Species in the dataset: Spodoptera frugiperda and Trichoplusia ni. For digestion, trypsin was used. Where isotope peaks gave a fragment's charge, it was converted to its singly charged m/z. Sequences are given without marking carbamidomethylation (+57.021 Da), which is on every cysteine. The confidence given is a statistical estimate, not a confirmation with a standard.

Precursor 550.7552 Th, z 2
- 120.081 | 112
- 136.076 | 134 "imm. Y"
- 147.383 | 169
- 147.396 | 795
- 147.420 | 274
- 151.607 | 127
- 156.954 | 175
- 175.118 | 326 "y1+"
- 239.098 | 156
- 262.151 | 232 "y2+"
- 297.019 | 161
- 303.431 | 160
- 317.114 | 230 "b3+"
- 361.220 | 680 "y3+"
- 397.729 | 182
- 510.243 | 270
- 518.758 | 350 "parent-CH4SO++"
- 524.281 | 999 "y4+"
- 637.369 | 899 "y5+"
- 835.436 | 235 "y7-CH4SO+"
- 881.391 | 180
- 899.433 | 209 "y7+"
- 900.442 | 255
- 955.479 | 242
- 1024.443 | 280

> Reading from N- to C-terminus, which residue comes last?
Arginine (R).

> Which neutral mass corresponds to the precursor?
1099.496 Da, the result of (m/z minus 1.00728) times 2.

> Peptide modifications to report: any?
Yes, modified as follows: oxidation on M4.

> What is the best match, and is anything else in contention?
1. SNDM[Oxidation]LYVSR: 0.99

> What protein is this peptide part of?
Uncharacterized protein LOC113503217 isoform X1 (LOC113503217, A0A7E5WJJ8, Trichoplusia ni), residues 66 to 74.

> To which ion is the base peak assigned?
m/z 524.281 = y4+; the last 4 residues (YVSR), charge 1+.

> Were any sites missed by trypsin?
It has none.

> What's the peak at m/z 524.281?
m/z 524.281 = y4+; the last 4 residues (YVSR), charge 1+.